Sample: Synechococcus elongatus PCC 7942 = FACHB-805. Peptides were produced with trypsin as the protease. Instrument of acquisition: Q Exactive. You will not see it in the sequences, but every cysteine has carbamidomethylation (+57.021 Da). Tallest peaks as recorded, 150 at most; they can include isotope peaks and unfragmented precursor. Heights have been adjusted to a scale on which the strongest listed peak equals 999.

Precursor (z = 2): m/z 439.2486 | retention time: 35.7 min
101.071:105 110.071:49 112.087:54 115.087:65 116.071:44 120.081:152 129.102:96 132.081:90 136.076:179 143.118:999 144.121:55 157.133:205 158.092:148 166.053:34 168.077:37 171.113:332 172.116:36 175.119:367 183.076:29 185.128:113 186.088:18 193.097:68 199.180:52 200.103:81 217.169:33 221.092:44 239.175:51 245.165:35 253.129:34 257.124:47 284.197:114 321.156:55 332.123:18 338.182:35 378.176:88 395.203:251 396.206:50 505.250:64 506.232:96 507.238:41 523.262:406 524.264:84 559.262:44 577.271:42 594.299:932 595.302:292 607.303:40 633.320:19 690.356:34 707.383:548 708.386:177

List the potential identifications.
GLLAQGYR
Reliability: firm
Other contenders: none close

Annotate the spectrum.
imm. Q 101.071 | imm. R-NH3 112.087 | imm. Y 136.076 | a2 143.118 | a2 isotope 144.121 | int. LA-CO 157.133 | y1-NH3 158.092 | b2 171.113 | b2 isotope 172.116 | y1 175.119 | int. LA 185.128 | int. QG 186.088 | int. GY-CO 193.097 | int. AQ 200.103 | int. GY 221.092 | int. AQG 257.124 | b3 284.197 | y2-NH3 321.156 | y2 338.182 | y3-NH3 378.176 | y3 395.203 | y3 isotope 396.206 | y4-H2O 505.250 | y4-NH3 506.232 | y4-NH3 isotope 507.238 | y4 523.262 | y4 isotope 524.264 | y5-NH3 577.271 | y5 594.299 | y5 isotope 595.302 | y6-NH3 690.356 | y6 707.383 | y6 isotope 708.386

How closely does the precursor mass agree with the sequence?
The m/z should be 439.2482 in theory, so the error is +1.0 ppm.

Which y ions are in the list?
y1, y2, y3, y4, y5 and y6.

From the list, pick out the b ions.
b2 and b3.